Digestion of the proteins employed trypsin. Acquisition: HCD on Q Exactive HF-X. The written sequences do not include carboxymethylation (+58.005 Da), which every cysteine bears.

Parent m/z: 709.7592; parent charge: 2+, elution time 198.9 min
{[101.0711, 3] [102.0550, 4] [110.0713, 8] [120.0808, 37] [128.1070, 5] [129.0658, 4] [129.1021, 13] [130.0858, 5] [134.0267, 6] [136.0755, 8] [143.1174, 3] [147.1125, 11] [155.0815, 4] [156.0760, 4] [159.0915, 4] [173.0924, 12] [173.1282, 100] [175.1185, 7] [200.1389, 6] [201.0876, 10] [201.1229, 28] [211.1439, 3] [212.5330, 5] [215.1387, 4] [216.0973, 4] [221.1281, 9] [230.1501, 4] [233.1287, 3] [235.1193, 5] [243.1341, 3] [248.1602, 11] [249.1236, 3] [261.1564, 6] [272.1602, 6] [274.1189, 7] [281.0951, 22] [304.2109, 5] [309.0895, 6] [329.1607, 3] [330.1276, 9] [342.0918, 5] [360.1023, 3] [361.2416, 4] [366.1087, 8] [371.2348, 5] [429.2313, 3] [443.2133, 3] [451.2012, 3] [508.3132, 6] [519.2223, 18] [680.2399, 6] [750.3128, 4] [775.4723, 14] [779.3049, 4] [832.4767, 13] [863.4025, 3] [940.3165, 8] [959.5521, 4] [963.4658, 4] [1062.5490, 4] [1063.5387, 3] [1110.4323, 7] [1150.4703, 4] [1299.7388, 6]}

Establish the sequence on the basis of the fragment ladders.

A precursor at m/z 709.7592 with charge 2+ means a neutral mass of 1417.504 Da.

y series, read from the C-terminus, starting from water plus a proton (19.018):
y1 147.1125: +128.0947 = K
y2 261.1564: +114.0439 = N
y4 519.2223: +258.0659 = tentatively C(+58.01) + P, or E + E, order unknown
y5 680.2399: +161.0176 = C(+58.01)
y6 779.3049: +99.0650 = V
y7 940.3165: +161.0116 = C(+58.01)
y9 1110.4323: +170.1158 = tentatively A + V, or G + L/I, order unknown
Gap between the last y ion and the whole peptide (MH+): 308.08 = tentatively C(+58.01) + F, order unknown

The b ions, taken from the N-terminus, build up from a proton (1.007):
b2 309.0895: +308.0822 = tentatively C(+58.01) + F, order unknown
b3 366.1087: +57.0192 = G

The complement of y 940.3165 lies 113.09 from b 366.1087: L/I

These steps get as far as (308.0822 Da)GLCVC(258.0659 Da)NK, leaving the gaps open. Any L could be I.

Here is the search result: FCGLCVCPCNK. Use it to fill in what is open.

Gap 308.0822 -> FC[Carboxymethyl] (308.083)
Gap 258.0659 -> PC[Carboxymethyl] (258.067)
The peptide's calculated mass is 1417.502 Da.

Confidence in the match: 99%
Peaks accounted for: y1 at 147.1125 | y2 at 261.1564 | y4 at 519.2223 | y5 at 680.2399 | y6 at 779.3049 | y7 at 940.3165 | y9 at 1110.4323 | b2 at 309.0895 | b3 at 366.1087 | y1-18 at 129.1021 | y1-17 at 130.0858 | a2 at 281.0951 | imm(F) at 120.0808